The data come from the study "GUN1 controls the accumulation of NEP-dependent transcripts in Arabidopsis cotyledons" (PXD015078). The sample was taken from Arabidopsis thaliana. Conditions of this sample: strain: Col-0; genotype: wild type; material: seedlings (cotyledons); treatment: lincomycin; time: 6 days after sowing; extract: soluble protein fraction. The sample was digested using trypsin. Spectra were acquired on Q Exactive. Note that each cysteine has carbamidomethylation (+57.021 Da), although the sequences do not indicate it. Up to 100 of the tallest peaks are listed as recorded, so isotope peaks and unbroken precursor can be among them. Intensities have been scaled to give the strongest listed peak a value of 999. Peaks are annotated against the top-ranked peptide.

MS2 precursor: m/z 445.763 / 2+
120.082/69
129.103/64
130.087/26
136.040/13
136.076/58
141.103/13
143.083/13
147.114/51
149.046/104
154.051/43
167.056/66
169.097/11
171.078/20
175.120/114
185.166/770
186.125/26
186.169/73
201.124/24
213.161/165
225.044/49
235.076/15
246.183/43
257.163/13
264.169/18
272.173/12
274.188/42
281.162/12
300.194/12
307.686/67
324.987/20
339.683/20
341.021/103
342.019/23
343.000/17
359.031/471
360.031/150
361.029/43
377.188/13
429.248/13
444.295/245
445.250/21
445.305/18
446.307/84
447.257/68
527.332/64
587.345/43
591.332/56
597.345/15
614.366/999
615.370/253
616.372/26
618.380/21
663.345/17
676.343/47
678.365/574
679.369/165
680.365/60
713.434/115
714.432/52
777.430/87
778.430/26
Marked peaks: 614.37 (y6-CH4SO), 185.17 (a2), 678.37 (y6), 615.37 (y6-CH4SO M+1), 213.16 (b2), 679.37 (y6 M+1), 713.43 (y7-CH4SO), 175.12 (y1), 777.43 (y7), 186.17 (a2 M+1), 307.69 (y6-CH4SO++), 527.33 (y5-CH4SO), 591.33 (y5), 714.43 (y7-CH4SO M+1), 274.19 (y2), 616.37 (y6-CH4SO M+2), 778.43 (y7 M+1), 339.68 (y6++), 257.16 (y2-NH3), 300.19 (b3)
Top hit: LVSM[Oxidation]GLVR (confidence 99%)
Modifications: oxidation on M4; Matched intensity: 62%; Cleavages seen: 5 of 7; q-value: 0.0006; Observed mass: 889.511 Da; Residues whose order the peaks leave open: M4-L6